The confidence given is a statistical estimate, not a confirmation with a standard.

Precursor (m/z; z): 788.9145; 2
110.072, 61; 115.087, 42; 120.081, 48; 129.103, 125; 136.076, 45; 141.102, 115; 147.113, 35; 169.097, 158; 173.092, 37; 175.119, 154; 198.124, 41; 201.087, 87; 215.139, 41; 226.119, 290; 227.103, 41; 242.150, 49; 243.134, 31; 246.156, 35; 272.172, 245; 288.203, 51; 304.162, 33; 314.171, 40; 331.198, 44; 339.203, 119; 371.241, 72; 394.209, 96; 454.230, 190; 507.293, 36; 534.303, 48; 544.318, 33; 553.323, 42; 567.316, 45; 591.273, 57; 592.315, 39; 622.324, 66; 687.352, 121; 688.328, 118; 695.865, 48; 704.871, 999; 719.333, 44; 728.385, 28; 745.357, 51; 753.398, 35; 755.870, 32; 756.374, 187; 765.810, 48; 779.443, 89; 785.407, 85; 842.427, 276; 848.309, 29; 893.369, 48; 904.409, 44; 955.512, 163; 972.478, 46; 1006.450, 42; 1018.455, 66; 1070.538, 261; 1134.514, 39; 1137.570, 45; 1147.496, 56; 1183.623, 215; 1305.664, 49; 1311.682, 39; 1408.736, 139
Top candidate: (+26)-AAPQLDLGGGHYVPR, probability 70%; something else, probability 30%
Peak assignments:
y13++: 704.871
PQ internal: 226.119
y8: 842.427
y10: 1070.538
y2: 272.172
y11: 1183.623
PQLD internal: 454.230
y9: 955.512
b2: 169.097
y1: 175.119
y13: 1408.736
PQL internal: 339.203
a2: 141.102
b4: 394.209
y7: 785.407
y3: 371.241
b6: 622.324
imm(H): 110.072
b13: 1305.664
QL internal: 242.150
y4: 534.303
y13-H2O++: 695.865
imm(Y): 136.076
PQLDL internal: 567.316
PQ-CO internal: 198.124
y12: 1311.682
y11++: 592.315
b5: 507.293
y6: 728.385

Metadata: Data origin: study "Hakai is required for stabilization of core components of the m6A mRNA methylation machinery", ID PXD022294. Material from Drosophila melanogaster was analysed. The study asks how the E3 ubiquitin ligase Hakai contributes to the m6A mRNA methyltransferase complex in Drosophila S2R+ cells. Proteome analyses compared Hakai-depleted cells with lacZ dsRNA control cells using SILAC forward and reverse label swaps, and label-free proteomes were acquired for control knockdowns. Recorded for this sample: strain: S2R+; material: cells; genotype: control knockdown (lacZ dsRNA). Proteins were proteolysed with trypsin. Tandem mass spectra were obtained on Q Exactive Plus by means of HCD fragmentation.